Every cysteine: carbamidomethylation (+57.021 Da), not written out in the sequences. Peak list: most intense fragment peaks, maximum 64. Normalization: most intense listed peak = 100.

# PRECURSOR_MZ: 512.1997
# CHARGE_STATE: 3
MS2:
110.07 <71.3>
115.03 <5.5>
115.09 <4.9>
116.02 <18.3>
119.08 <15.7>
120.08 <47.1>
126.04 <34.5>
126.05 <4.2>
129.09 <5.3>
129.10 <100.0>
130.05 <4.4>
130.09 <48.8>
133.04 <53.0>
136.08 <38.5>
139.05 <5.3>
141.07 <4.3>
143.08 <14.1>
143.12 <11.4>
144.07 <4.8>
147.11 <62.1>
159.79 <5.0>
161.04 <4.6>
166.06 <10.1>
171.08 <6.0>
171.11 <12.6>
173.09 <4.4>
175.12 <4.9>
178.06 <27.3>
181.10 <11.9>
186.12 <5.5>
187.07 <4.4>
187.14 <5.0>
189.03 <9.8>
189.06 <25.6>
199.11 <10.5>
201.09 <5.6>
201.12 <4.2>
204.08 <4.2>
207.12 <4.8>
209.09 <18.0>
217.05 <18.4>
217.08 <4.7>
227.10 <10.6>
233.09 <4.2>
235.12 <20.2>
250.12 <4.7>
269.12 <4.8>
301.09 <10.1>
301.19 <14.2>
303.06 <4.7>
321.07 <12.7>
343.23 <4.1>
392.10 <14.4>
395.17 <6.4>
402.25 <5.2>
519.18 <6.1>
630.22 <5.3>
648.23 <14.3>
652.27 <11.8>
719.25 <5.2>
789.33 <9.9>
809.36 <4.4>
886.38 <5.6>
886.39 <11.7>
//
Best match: CCAAADPHE[-18.0106]CYAK, 0.85
Mods: dehydration on E9; Formula: C62H91N19O21S3; Error: -1.7 ppm; Intensity explained: 47%; Bonds covered: 6 of 12; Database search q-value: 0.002; From protein: Albumin (ALB, P02768); Stretches of unproven order: A4-D6, E9-A12
What each peak is:
H immonium 110.07
y1-H2O 129.10
y1-NH3 130.09
a1 133.04
Y immonium 136.08
y1 147.11
y2-NH3 201.12
b2-H2O 303.06
b2 321.07
b3 392.10
y6++ 395.17
y5 652.27
y6 789.33
y7 886.39

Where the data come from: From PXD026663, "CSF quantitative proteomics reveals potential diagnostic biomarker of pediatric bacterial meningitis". The sample was sourced from Homo sapiens. Proteins were proteolysed with trypsin. MS/MS acquired on Q Exactive. These are deconvoluted peaks, so an ion of higher charge, the precursor included, can appear at its 1+ m/z.